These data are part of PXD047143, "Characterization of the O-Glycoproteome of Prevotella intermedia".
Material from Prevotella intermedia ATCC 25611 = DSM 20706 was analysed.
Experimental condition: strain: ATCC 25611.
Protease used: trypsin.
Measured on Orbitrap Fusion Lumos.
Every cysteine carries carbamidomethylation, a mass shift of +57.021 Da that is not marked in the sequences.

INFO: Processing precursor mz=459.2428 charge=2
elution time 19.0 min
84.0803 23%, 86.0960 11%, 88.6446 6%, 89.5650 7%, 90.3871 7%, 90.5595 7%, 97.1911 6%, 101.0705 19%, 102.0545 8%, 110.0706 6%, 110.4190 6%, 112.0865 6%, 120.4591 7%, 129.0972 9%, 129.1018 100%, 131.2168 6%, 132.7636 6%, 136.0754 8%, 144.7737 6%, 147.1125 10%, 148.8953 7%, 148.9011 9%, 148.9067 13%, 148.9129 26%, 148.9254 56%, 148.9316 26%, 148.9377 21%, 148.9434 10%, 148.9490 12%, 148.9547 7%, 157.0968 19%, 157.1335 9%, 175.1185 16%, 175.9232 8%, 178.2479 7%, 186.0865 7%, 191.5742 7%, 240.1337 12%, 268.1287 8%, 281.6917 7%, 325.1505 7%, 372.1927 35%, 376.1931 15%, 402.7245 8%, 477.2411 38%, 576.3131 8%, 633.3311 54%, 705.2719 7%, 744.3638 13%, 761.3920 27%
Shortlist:
  GVQGVTSNR: 99%
Modified residues: none; Formula: C36H64N14O14; Precursor mass error: -1.7 ppm; Share of listed intensity explained: 49%; Cleavages seen: 6 of 8; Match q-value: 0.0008; Neutral mass: 916.471 Da
Ions assigned:
84.0803 23% (unassigned), 86.0960 11% (unassigned), 88.6446 6% (unassigned), 89.5650 7% (unassigned), 90.3871 7% (unassigned), 90.5595 7% (unassigned), 97.1911 6% (unassigned), 101.0705 19% (imm(Q)), 102.0545 8% (unassigned), 110.0706 6% (unassigned), 110.4190 6% (unassigned), 112.0865 6% (imm(R-NH3)), 120.4591 7% (unassigned), 129.0972 9% (unassigned), 129.1018 100% (a(2)), 131.2168 6% (unassigned), 132.7636 6% (unassigned), 136.0754 8% (unassigned), 144.7737 6% (unassigned), 147.1125 10% (unassigned), 148.8953 7% (unassigned), 148.9011 9% (unassigned), 148.9067 13% (unassigned), 148.9129 26% (unassigned), 148.9254 56% (unassigned), 148.9316 26% (unassigned), 148.9377 21% (unassigned), 148.9434 10% (unassigned), 148.9490 12% (unassigned), 148.9547 7% (unassigned), 157.0968 19% (b(2)), 157.1335 9% (unassigned), 175.1185 16% (y(1)), 175.9232 8% (unassigned), 178.2479 7% (unassigned), 186.0865 7% (int QG), 191.5742 7% (unassigned), 240.1337 12% (unassigned), 268.1287 8% (b(3)-NH3), 281.6917 7% (unassigned), 325.1505 7% (b(4)-NH3), 372.1927 35% (y(7)-H2O++), 376.1931 15% (y(3)), 402.7245 8% (unassigned), 477.2411 38% (y(4)), 576.3131 8% (y(5)), 633.3311 54% (y(6)), 705.2719 7% (unassigned), 744.3638 13% (y(7)-NH3), 761.3920 27% (y(7))